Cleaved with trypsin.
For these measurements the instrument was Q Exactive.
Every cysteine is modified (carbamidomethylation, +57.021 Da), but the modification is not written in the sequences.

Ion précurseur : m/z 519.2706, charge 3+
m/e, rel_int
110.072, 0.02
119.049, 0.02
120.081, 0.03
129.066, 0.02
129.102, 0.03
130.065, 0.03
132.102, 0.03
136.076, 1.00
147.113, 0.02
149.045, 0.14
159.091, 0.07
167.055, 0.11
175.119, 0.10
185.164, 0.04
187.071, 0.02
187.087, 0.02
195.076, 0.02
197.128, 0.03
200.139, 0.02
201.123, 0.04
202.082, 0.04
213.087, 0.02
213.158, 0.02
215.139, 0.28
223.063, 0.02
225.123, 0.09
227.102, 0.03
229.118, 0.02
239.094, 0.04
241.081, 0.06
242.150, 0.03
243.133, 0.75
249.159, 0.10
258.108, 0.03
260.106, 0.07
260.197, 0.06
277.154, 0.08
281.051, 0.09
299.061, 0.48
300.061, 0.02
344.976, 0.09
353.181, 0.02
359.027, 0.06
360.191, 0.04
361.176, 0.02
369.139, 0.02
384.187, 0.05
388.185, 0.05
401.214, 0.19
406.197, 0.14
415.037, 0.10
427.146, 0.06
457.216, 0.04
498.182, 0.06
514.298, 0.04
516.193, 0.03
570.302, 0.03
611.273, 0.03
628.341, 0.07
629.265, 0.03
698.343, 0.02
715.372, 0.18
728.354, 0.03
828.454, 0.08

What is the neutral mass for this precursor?
1554.790 Da, found by subtracting 1.00728 from the m/z and multiplying the difference by 3.

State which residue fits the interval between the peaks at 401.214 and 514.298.
Taking the difference yields 113.084, in agreement with leucine or isoleucine (L/I), residue mass 113.084.

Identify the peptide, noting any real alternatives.
EEEGALVISNLPER (99%)

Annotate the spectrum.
{"401.214": "y3+", "715.372": "y6+", "175.119": "y1+", "828.454": "y7+", "628.341": "y5+", "498.182": "b5-H2O+", "241.081": "b2-H2O+", "427.146": "b4-H2O+", "384.187": "y3-NH3+", "514.298": "y4+", "516.193": "b5+", "611.273": "b6-H2O+", "698.343": "y6-NH3+"}

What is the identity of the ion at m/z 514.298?
mz=514.298; ion=y4+; description=the last 4 residues (LPER), charge 1+

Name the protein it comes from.
Aminopeptidase N (pepN, P04825), residues 76 to 89.